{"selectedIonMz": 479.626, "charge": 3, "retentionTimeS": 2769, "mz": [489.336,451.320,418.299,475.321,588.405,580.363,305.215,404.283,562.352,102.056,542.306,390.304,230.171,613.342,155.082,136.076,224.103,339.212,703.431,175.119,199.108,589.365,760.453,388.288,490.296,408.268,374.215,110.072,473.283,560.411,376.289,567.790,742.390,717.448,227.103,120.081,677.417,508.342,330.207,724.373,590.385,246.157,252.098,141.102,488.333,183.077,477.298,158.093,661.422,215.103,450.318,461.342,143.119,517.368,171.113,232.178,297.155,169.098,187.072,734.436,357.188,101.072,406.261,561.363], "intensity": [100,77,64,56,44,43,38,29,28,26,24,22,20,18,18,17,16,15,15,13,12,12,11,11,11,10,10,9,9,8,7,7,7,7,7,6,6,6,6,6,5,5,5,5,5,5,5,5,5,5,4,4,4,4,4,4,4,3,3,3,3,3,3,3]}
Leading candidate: (+304.21)-IAVDGPEK(+304.21)
Match probability: 99%
Competing matches: none close
Calculated monoisotopic mass: 1435.8532 Da
Share of listed intensity explained: 59%
Cleavages seen: 7 of 7
Neutral mass: 1435.856 Da
Order not fixed by the main ion series: none
Ion assignments: {"immonium E": 102.06, "internal AV-CO": 143.12, "internal GP": 155.08, "internal AV": 171.11, "internal PE-CO": 199.11, "internal VD": 215.10, "internal PE": 227.10, "tag ion": 305.22, "y3-H2O++": 330.21, "y3++": 339.21, "a1": 390.30, "b1": 418.30, "y1": 451.32, "a2": 461.34, "b2": 489.34, "a3": 560.41, "y2-H2O": 562.35, "y2": 580.36, "b3": 588.41, "y3": 677.42, "b4": 703.43, "y4": 734.44, "b5": 760.45}

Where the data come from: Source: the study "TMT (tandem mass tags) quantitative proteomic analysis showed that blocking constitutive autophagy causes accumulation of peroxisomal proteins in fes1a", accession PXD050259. The biological material was derived from Arabidopsis thaliana. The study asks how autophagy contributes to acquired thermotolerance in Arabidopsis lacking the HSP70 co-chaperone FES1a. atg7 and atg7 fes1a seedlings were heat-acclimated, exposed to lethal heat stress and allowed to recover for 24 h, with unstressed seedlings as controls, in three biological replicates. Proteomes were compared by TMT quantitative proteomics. Digestion enzyme: trypsin. Mass spectrometer: Q Exactive HF. Fragmentation method: HCD.